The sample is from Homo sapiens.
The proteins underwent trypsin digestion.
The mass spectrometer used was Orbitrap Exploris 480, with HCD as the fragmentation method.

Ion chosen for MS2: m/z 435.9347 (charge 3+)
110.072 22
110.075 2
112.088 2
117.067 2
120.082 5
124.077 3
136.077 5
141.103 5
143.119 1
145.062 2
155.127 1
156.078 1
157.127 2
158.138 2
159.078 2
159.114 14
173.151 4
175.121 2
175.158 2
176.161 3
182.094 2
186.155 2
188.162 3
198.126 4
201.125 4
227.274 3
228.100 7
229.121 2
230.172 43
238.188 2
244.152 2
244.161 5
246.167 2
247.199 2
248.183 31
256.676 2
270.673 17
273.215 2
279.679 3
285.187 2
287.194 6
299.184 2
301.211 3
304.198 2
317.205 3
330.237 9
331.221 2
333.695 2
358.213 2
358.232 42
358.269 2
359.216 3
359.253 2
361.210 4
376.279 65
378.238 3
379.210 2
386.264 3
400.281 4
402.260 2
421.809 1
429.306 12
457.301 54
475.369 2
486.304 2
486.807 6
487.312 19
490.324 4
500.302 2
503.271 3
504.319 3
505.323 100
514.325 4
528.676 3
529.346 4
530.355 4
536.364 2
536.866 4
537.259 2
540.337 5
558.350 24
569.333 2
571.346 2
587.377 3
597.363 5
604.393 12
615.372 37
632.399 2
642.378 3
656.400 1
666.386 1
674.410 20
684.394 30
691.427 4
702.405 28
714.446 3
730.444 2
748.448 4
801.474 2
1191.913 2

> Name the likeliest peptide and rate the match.
(+229.16)-GAVTGSVEK(+229.16), probability 0.99

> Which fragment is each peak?
376.279 -> y1, 505.323 -> y2, 604.393 -> y3, 691.427 -> y4, 748.448 -> y5, 287.194 -> b1, 358.232 -> b2, 457.301 -> b3, 558.350 -> b4, 615.372 -> b5, 702.405 -> b6, 801.474 -> b7, 358.269 -> y1-H2O, 359.253 -> y1-NH3, 487.312 -> y2-H2O, 244.161 -> y2-H2O++, 540.337 -> b4-H2O, 597.363 -> b5-H2O, 684.394 -> b6-H2O, 330.237 -> a2, 429.306 -> a3, 530.355 -> a4, 587.377 -> a5, 674.410 -> a6, 117.067 -> int GS-CO, 145.062 -> int GS, 159.078 -> int TG, 201.125 -> int VT, 229.121 -> int VE, 230.172 -> cleaved tag

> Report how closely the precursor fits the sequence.
A theoretical m/z of 435.9308 puts the error at +9.0 ppm.